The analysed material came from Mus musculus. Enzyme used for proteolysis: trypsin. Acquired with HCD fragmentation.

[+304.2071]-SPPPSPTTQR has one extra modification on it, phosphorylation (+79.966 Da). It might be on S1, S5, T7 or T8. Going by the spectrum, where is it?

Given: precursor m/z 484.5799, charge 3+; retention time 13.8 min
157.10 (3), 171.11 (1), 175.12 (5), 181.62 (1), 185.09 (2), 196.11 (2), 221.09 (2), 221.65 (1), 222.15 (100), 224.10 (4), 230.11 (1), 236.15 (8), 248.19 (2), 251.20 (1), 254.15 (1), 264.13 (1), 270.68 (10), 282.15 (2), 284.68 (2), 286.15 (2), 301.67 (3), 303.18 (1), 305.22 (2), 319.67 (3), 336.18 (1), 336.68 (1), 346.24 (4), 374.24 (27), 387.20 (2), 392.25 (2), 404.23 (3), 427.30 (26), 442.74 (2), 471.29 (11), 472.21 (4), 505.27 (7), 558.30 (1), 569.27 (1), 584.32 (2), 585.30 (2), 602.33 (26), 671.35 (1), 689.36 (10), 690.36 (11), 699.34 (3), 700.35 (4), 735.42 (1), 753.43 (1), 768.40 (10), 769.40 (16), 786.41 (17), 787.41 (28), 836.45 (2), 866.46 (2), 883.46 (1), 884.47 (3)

The peptide is [+304.2071]-S[+79.9663]PPPSPTTQR, with the modification on S1. The ion evidence from b1 at 472.21, y6 at 689.36 and y7 at 786.41 matches a modified S1 and not a modification on S5. Compatible with y5 at 602.33, y6 at 689.36 and y7 at 786.41: S1. Not compatible: T7. Modification at S1 explains y5 at 602.33, y6 at 689.36 and y7 at 786.41; modification at T8 does not.

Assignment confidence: firm, 99%
Ions assigned: 602.33 [y5], 786.41 [y7], 471.29 [b2-H3PO4], 768.40 [y7-H2O], 689.36 [y6], 505.27 [y4], 175.12 [y1], 472.21 [b1], 404.23 [y3], 301.67 [y5^2+], 585.30 [y5-NH3], 286.15 [y2-NH3], 282.15 [internal PPS], 305.22 [whole tag], 584.32 [y5-H2O], 387.20 [y3-NH3], 569.27 [b2], 671.35 [y6-H2O], 883.46 [y8], 264.13 [internal PPS-H2O], 303.18 [y2], 336.18 [y6-H2O^2+]